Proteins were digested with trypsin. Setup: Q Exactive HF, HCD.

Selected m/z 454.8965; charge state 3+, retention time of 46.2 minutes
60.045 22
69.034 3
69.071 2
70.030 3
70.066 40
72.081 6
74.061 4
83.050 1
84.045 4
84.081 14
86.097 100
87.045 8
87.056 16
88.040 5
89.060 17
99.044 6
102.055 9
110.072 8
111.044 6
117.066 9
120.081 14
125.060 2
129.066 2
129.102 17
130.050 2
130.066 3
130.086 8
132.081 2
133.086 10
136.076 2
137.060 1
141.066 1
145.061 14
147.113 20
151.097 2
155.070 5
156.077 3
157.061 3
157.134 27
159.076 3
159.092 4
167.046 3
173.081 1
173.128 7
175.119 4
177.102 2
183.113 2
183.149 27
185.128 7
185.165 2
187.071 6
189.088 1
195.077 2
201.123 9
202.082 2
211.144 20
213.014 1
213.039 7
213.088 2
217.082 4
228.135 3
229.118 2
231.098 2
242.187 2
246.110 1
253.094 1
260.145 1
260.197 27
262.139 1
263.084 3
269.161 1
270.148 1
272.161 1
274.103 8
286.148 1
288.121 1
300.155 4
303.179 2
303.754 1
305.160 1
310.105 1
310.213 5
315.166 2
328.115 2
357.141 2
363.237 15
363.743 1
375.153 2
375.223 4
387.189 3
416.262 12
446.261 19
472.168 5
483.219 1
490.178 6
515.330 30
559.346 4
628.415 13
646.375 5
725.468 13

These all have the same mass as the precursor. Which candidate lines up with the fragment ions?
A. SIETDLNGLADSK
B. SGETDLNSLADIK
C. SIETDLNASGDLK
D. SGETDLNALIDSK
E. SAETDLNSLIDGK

B - SGETDLNSLADIK. How many b and y ions does each candidate match? 3 for A, 11 for B, 6 for C, 7 for D and 4 for E.

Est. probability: 0.99
Ion assignments:
a1: 60.045
y1(2+): 74.061
Imm-E-18: 84.045
Imm-K-17: 84.081
Imm-L/I: 86.097
Imm-N: 87.056
Imm-D: 88.040
Imm-E: 102.055
a2: 117.066
y1-18: 129.102
y1-17: 130.086
b2: 145.061
y1: 147.113
y2-18: 242.187
a3: 246.110
y2: 260.197
int SLA: 272.161
b3: 274.103
int GET: 288.121
int LAD: 300.155
int LNS: 315.166
b4-18: 357.141
b4: 375.153
y3: 375.223
int SLAD: 387.189
y4: 446.261
b5-18: 472.168
b5: 490.178
y5: 559.346
y6: 646.375